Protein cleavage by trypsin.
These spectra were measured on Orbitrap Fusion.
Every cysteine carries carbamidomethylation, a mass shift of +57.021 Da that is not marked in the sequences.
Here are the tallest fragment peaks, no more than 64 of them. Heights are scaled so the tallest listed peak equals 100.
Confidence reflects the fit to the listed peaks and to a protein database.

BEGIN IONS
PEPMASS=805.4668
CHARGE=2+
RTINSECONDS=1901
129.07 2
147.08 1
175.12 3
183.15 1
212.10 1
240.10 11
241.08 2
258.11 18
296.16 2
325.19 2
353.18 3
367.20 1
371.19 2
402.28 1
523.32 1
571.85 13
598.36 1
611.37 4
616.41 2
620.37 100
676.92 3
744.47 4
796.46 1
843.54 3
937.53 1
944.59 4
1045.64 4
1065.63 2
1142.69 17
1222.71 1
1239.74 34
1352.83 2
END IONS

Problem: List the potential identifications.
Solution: EQLPPTTVQTIVKR
Probability correct: 99%
Could also be: -

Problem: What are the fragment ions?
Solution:
- 175.12: y1
- 402.28: y3
- 616.41: y5
- 744.47: y6
- 843.54: y7
- 944.59: y8
- 1045.64: y9
- 523.32: y9 2+
- 1142.69: y10
- 571.85: y10 2+
- 1239.74: y11
- 620.37: y11 2+
- 1352.83: y12
- 676.92: y12 2+
- 258.11: b2
- 371.19: b3
- 1222.71: y11-NH3
- 611.37: y11-H2O 2+
- 240.10: b2-H2O
- 241.08: b2-NH3
- 353.18: b3-H2O
- 796.46: prec-H2O 2+
- 296.16: int PPT

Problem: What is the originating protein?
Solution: Kinesin-like protein KIF1C (KIF1C, O43896), residues 697 to 710.

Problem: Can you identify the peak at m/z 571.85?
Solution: The signal at m/z 571.85 corresponds to y10 2+, namely the last 10 residues (PTTVQTIVKR), charge 2+.

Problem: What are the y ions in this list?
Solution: y1, y3, y5, y6, y7, y8, y9, y10, y11 and y12.

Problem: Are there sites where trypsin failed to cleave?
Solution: Uncut after K13; total 1.